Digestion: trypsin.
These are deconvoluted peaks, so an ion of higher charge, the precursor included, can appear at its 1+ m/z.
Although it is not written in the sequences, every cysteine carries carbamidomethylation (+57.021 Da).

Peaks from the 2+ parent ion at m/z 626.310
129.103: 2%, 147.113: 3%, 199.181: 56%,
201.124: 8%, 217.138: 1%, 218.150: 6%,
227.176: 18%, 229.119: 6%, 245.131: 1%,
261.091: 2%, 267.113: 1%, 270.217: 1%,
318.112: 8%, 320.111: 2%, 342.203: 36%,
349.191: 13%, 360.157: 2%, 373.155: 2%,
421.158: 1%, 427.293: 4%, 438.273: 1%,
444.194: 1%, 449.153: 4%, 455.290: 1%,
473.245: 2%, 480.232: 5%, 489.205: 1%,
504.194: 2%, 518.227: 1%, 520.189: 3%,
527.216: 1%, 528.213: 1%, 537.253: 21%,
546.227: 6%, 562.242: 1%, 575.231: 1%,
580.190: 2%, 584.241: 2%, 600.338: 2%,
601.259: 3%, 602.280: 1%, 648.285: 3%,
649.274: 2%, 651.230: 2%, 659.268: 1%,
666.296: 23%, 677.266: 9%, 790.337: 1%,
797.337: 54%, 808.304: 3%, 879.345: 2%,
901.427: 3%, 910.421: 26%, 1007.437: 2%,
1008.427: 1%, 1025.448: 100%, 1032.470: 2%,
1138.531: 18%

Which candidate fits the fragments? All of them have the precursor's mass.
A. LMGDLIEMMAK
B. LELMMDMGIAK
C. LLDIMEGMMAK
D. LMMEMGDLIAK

The answer is C. How many b and y ions does each candidate match? 6 for A, 3 for B, 13 for C and 5 for D.

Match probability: 0.99
Ion assignments: y9 = 1025.448; a2 = 199.181; y7 = 797.337; b3 = 342.203; y8 = 910.421; y6 = 666.296; y5 = 537.253; y10 = 1138.531; b2 = 227.176; y3 = 349.191; y2-NH3 = 201.124; internal MEG = 318.112; y2 = 218.150; internal LD = 229.119; y4 = 480.232; a4 = 427.293; internal MEGM = 449.153; y1 = 147.113; y6-H2O = 648.285; internal GMM = 320.111; internal DIM = 360.157; internal ME = 261.091; y9-H2O = 1007.437; y6-NH3 = 649.274; y1-H2O = 129.103; internal LDIM = 473.245; y9-NH3 = 1008.427; internal DIME = 489.205; internal IM = 245.131; b4 = 455.290; internal IM-CO = 217.138